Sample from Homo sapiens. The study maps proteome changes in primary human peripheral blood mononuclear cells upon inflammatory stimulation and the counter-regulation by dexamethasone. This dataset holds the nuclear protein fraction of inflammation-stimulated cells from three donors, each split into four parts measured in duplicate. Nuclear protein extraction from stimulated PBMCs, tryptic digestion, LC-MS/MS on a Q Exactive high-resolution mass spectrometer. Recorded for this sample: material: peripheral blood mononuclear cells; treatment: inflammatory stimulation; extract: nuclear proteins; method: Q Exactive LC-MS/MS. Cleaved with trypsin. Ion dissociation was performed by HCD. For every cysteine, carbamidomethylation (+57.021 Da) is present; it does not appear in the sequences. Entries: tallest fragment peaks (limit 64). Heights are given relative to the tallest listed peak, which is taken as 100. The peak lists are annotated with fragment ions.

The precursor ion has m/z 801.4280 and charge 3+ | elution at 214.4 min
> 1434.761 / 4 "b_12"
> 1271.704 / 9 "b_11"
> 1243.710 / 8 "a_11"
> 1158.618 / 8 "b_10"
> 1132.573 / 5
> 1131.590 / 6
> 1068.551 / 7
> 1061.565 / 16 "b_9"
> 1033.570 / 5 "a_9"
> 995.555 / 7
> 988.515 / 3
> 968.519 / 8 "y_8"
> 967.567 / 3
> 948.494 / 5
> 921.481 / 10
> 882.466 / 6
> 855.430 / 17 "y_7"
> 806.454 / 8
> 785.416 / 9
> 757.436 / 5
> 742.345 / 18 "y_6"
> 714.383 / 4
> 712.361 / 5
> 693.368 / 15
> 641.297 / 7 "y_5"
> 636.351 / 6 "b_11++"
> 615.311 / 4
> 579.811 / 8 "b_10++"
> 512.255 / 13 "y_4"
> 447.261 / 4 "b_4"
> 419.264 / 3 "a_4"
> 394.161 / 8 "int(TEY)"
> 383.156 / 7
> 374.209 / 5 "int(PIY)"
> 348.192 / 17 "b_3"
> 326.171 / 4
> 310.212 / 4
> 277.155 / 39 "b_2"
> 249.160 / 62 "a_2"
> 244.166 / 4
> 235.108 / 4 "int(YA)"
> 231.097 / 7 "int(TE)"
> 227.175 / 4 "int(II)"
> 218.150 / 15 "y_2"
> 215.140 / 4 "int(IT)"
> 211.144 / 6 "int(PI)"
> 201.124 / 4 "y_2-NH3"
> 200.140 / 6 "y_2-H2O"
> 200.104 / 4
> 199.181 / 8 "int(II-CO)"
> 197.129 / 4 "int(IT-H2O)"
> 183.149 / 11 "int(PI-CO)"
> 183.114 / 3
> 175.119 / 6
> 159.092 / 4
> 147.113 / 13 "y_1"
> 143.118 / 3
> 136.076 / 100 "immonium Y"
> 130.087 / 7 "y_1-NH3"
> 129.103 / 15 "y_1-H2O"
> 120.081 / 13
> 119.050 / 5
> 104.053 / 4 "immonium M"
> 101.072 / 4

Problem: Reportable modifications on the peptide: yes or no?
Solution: Nope.

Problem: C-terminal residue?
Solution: K = lysine.

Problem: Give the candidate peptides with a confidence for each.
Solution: LYAVVTREEPIYIITEYMAK
Confidence: 0.99

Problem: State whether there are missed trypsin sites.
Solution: Count: 1. Location: after R7.